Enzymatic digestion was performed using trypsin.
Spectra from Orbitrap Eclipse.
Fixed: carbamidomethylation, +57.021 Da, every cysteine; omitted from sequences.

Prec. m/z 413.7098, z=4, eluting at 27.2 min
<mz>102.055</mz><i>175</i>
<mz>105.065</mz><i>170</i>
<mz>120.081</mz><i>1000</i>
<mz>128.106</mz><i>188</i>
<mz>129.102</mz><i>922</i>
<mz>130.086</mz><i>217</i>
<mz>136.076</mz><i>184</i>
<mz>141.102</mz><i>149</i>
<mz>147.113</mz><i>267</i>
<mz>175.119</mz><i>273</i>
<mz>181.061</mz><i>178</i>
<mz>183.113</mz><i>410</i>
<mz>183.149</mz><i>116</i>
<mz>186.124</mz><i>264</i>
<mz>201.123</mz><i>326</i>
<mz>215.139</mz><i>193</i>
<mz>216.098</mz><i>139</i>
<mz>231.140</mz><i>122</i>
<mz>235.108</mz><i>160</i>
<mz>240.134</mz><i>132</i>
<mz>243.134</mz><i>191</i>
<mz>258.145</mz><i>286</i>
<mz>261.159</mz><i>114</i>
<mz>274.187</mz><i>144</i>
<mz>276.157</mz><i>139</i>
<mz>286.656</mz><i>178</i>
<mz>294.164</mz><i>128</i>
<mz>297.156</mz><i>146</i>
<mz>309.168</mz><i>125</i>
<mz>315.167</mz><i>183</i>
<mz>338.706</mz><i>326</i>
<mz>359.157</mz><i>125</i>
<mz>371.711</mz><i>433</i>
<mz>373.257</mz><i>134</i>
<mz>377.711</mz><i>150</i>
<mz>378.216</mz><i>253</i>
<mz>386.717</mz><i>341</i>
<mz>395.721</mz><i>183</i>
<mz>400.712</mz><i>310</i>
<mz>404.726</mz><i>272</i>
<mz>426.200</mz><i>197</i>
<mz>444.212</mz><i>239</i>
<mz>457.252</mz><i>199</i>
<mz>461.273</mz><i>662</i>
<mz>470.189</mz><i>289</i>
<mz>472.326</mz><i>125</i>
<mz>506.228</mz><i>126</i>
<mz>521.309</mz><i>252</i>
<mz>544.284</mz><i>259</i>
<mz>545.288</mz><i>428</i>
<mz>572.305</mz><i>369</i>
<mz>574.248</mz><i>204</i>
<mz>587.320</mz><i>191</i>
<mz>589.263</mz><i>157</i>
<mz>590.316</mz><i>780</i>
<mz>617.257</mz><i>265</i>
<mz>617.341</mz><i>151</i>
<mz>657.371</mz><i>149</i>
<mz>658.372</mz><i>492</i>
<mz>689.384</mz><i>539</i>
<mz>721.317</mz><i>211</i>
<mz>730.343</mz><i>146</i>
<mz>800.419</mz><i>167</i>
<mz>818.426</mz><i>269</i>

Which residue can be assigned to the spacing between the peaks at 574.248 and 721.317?
It works out to 147.069, which fits phenylalanine (F) (residue mass 147.068).

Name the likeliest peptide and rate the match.
1) SQDKDFLEVEGKEK - confident, 99%

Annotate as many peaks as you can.
102.055: imm. E
120.081: imm. F
129.102: y1-18
130.086: y1-17
147.113: y1
216.098: b2
231.140: y4(2+)
258.145: y2-18
276.157: y2
286.656: y5-18(2+)
297.156: int(EGK-18)
315.167: int(EGK)
359.157: int(DKD)
400.712: y7-18(2+)
444.212: int(EGKE)
457.252: y8-18(2+)
461.273: y4
506.228: int(DKDF)
572.305: y5-18
574.248: b5
590.316: y5
689.384: y6
721.317: b6
800.419: y7-18
818.426: y7

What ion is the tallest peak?
The m/z 120.081 peak is imm. F, meaning the immonium ion of phenylalanine.

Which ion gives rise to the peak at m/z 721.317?
The signal at m/z 721.317 corresponds to b6, namely the first 6 residues (SQDKDF), charge 1+.

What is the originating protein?
Rhodanese-like domain-containing protein 10 (KIW84_076704, A0A9D4VZX6, Pisum sativum), residues 181 to 194.